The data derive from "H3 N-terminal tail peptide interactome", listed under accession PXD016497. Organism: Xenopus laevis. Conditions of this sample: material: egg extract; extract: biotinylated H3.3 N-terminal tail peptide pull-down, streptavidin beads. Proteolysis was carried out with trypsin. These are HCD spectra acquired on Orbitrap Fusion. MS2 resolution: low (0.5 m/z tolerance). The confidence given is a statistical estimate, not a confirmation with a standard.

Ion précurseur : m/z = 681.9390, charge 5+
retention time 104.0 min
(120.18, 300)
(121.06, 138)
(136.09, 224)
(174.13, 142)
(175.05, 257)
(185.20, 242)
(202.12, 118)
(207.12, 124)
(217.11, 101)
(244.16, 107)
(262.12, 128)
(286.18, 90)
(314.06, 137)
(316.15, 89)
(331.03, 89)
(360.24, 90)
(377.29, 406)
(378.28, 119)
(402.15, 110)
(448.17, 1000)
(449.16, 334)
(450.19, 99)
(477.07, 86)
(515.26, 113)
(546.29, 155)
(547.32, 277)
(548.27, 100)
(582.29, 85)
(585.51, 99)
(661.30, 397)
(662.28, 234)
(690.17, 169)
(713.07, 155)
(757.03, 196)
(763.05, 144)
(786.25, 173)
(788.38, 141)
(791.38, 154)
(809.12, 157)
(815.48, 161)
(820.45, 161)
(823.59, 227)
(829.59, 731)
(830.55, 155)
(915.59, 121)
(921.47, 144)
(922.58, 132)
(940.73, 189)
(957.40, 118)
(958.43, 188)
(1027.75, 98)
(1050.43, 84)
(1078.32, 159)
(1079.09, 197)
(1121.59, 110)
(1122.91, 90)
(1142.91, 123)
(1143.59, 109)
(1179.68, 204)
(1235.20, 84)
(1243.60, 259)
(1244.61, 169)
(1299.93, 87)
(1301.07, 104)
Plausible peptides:
#1 NSEFQVHEIVSHFLYTHLCAEIFNVATTR (0.99)
Mods: none
Molecular formula: C154H229N41O45S
Monoisotopic mass: 3404.6612 Da
Precursor error: -0.8 ppm
Explained intensity: 39%
Bonds covered: 11 of 28
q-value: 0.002
Observed mass: 3404.659 Da
Residues whose order the peaks leave open: N1-S2, F4-Y15, T16-C19, I22-F23
What each peak is:
* 448.17 = y4
* 377.29 = y3
* 661.30 = y6
* 449.16 = y4 M+1
* 547.32 = y5
* 175.05 = y1
* 136.09 = immonium Y
* 791.38 = y7-NH3
* 921.47 = y8
* 174.13 = a2
* 788.38 = y14 2+
* 314.06 = b3-NH3
* 1142.91 = b19 2+
* 378.28 = y3 M+1
* 202.12 = b2
* 957.40 = b16-H2O 2+
* 1121.59 = y10
* 548.27 = y5 M+1
* 331.03 = b3
* 1050.43 = y9